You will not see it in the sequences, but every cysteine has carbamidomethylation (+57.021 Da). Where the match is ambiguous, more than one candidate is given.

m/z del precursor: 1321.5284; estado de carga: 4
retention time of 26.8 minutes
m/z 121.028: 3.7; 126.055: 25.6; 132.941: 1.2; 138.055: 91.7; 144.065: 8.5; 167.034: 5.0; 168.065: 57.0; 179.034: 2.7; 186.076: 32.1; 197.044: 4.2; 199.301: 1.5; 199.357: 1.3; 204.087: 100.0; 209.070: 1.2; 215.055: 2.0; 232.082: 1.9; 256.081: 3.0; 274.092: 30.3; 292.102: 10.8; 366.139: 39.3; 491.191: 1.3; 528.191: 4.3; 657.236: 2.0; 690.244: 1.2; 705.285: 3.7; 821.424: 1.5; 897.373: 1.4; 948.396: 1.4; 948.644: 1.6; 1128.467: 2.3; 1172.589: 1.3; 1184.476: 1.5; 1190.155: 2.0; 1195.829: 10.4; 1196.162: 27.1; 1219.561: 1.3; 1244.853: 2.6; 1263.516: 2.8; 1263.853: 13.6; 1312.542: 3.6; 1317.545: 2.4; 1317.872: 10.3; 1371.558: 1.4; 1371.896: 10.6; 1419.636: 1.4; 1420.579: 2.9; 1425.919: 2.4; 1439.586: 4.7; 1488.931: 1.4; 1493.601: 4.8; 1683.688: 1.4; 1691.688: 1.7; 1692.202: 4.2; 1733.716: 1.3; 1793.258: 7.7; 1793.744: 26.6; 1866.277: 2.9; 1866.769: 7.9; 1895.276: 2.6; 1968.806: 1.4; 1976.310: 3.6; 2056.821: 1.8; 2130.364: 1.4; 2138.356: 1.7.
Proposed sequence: unassigned

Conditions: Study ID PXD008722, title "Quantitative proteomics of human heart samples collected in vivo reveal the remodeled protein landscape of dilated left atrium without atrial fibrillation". Species: Homo sapiens. Conditions of this sample: material: right atrium biopsy; clinical group: mitral valve regurgitation; fraction: 6. The protease used was trypsin. Fragmentation by HCD; spectra measured on Q Exactive.